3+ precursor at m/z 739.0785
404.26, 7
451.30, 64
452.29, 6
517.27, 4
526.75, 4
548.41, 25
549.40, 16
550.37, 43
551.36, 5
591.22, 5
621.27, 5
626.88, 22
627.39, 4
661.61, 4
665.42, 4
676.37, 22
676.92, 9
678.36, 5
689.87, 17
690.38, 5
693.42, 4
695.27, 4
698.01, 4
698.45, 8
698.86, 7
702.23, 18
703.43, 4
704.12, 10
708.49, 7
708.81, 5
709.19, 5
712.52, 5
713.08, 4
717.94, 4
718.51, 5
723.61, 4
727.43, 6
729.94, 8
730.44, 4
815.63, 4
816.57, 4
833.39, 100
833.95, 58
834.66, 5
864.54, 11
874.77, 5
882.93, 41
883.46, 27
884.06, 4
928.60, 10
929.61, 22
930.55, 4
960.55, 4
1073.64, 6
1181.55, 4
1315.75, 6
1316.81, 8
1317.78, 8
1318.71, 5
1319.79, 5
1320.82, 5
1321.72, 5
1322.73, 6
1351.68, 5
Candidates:
#1 [TMTpro]-SALFNSGAEAVENAVK[TMTpro] (good, 90%)
Formula: C85[13C]14H161N21[15N]4O31
Mass error: -0.2 ppm
Share of listed intensity explained: 50%
Cleavages seen: 9 of 15
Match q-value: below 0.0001
Precursor neutral mass: 2214.214 Da
Residues the ladder does not order: S1-F4, S6-A8, E12-N13
Interpreted peaks:
451.30,y_1
452.29,y_1 isotope
526.75,b_8++
548.41,a_3
550.37,y_2
551.36,y_2 isotope
621.27,y_3
626.88,b_10++
676.37,b_11++
689.87,y_11++
723.61,b_4
833.39,b_14++
864.54,y_5
882.93,b_15++
1181.55,b_9
1351.68,b_11

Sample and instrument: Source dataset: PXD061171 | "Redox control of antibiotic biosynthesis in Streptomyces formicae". The sample was obtained from Streptomyces formicae. Enzymatic digestion was performed using trypsin. Run on Orbitrap Eclipse, fragmented with CID. Fragment m/z values are accurate only to about 0.5.